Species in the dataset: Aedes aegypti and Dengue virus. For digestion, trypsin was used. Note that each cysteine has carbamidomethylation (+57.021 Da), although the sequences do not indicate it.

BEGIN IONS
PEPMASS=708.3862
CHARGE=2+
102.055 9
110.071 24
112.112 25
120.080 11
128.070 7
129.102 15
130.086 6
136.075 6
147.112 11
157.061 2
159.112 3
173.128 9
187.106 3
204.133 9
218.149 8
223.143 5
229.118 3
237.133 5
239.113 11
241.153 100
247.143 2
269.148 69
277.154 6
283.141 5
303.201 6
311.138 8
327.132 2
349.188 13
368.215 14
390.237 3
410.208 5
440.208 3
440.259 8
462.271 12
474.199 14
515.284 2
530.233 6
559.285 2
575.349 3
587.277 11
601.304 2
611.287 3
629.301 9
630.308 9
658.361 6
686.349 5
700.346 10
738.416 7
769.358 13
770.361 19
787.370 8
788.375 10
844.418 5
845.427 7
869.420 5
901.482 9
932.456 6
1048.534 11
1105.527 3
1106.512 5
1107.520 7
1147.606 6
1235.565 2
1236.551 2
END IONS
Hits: {"(+26)-ELVFYYLIMAK": "90%"}
Calculated monoisotopic mass: 1414.7570 Da | Bonds covered: 9 of 10 | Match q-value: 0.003 | From protein: Alpha-2-macroglobulin (A2M, Q7SIH1) | Position in protein: 492-502 | Observed mass: 1414.758 Da
Ions assigned: 147.11: y1, 218.15: y2, 349.19: y3, 462.27: y4, 575.35: y5, 738.42: y6, 901.48: y7, 1147.61: y9, 269.15: b2, 368.22: b3, 515.28: b4, 129.10: y1-H2O, 130.09: y1-NH3, 128.07: a1, 241.15: a2, 247.14: internal-VF, 277.15: internal-YL, 283.14: internal-FY-CO, 311.14: internal-FY, 327.13: internal-YY, 390.24: internal-YLI, 474.20: internal-FYY, 102.06: immonium E, 120.08: immonium F, 136.08: immonium Y